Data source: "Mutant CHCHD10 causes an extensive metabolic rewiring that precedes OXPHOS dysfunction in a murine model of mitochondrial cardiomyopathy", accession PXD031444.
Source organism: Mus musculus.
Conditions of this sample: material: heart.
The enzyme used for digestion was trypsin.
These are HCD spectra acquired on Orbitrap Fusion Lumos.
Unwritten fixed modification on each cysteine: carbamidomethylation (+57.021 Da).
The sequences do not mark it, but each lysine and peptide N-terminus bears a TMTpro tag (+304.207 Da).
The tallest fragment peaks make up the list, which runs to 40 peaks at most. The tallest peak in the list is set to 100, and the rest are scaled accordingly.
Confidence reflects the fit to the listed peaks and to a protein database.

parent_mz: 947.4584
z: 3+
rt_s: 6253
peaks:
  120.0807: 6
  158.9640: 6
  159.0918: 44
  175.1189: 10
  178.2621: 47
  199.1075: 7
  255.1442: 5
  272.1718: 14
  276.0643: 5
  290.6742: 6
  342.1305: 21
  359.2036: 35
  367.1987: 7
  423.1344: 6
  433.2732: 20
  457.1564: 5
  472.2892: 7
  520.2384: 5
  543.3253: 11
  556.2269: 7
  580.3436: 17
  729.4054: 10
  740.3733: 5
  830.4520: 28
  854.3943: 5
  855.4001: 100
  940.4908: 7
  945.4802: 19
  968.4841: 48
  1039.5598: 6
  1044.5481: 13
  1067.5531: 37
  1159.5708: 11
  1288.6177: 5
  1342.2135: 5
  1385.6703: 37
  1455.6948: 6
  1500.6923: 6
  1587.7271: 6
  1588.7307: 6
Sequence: GAFCDLVWSDPEDVDTWAISPR
ID confidence: very high, 99%
Monoisotopic mass: 2839.3448 Da
Mass error: +3.0 ppm
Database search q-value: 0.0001
Observed mass: 2839.353 Da
Order taken from the database: G1-A2
Assigned peaks: 175.1189 -> y1; 272.1718 -> y2; 359.2036 -> y3; 472.2892 -> y4; 543.3253 -> y5; 729.4054 -> y6; 830.4520 -> y7; 945.4802 -> y8; 1044.5481 -> y9; 1159.5708 -> y10; 1288.6177 -> y11; 1385.6703 -> y12; 1500.6923 -> y13; 1587.7271 -> y14; 433.2732 -> b2; 580.3436 -> b3; 740.3733 -> b4; 855.4001 -> b5; 968.4841 -> b6; 1067.5531 -> b7; 1455.6948 -> b10; 255.1442 -> y2-NH3; 940.4908 -> a6; 1039.5598 -> a7; 276.0643 -> CD internal; 342.1305 -> DPE internal; 423.1344 -> FCD internal; 457.1564 -> DPED internal; 556.2269 -> PEDVD internal; 120.0807 -> immonium F; 159.0918 -> immonium W; 1588.7307 -> y14 isotope